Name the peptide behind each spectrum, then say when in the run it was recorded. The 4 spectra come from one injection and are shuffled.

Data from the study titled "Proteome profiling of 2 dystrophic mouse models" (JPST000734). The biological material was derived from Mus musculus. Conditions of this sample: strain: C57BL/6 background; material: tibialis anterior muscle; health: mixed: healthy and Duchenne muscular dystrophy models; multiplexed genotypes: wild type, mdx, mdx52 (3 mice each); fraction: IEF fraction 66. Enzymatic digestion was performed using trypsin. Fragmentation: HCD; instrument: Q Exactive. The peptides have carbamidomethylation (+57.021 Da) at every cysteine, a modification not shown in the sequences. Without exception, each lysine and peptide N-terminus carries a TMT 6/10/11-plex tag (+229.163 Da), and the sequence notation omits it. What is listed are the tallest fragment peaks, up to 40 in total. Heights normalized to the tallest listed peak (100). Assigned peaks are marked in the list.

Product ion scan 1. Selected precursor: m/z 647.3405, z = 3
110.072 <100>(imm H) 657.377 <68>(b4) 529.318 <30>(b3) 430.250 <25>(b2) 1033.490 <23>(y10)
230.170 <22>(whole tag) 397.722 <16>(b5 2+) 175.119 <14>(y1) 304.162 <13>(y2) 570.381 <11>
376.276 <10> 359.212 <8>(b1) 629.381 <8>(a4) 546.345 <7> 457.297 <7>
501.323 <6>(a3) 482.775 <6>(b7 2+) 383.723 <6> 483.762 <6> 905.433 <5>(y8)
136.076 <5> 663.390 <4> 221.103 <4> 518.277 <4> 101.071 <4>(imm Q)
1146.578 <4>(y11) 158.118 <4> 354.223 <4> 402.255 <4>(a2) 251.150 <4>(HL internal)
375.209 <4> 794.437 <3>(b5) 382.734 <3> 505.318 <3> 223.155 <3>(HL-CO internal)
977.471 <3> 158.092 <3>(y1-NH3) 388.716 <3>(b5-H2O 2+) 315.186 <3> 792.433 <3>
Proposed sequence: EAVQHLGASANLSEER [0.99]
Elution time: 28.4 minutes

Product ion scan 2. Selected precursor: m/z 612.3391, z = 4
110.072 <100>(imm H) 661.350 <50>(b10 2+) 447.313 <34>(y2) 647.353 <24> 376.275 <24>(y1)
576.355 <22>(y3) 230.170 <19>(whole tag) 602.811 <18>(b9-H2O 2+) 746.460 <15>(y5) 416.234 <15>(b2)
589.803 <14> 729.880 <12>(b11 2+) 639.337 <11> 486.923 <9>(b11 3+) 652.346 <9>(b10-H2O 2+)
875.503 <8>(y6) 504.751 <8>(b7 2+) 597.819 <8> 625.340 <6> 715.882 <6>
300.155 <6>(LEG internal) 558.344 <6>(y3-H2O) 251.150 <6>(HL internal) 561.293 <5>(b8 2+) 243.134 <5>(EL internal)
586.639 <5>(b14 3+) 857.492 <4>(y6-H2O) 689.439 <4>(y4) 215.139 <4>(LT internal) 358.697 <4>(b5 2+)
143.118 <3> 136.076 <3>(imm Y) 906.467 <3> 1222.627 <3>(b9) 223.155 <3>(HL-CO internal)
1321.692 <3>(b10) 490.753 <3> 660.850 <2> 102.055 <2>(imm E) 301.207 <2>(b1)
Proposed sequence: ADSGRYELTVHLEGLEAK [0.99]
Elution time: 44.0 minutes

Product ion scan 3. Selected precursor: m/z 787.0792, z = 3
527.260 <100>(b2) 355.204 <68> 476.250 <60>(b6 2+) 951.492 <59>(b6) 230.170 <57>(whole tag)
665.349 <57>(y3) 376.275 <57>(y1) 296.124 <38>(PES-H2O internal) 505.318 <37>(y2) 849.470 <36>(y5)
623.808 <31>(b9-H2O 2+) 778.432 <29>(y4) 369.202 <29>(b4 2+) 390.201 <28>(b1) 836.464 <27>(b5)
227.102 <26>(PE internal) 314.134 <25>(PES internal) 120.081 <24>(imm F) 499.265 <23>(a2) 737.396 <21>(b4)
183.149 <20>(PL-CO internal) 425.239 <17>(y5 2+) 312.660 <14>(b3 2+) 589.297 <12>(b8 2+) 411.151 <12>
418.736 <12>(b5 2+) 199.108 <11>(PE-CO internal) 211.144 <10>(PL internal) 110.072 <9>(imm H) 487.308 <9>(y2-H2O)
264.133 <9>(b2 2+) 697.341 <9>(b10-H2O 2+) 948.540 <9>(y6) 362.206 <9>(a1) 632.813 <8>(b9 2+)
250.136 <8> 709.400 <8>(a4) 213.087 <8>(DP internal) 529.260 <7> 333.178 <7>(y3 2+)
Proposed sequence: CHPLVDPESFVALCEK [0.99]
Elution time: 51.3 minutes

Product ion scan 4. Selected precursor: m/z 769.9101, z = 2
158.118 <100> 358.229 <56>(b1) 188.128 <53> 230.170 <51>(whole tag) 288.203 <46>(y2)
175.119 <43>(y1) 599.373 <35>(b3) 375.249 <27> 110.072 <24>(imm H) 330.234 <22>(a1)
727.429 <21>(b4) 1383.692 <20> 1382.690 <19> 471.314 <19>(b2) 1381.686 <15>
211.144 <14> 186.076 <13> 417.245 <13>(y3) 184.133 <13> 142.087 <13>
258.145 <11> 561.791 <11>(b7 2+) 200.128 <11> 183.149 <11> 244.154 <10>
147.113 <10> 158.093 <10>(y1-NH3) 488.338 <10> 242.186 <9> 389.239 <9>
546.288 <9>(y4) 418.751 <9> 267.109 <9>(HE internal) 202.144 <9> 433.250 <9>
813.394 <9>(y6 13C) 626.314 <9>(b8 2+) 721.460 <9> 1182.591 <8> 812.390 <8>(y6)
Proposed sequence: QLQQHEEELR [0.99]
Elution time: 18.5 minutes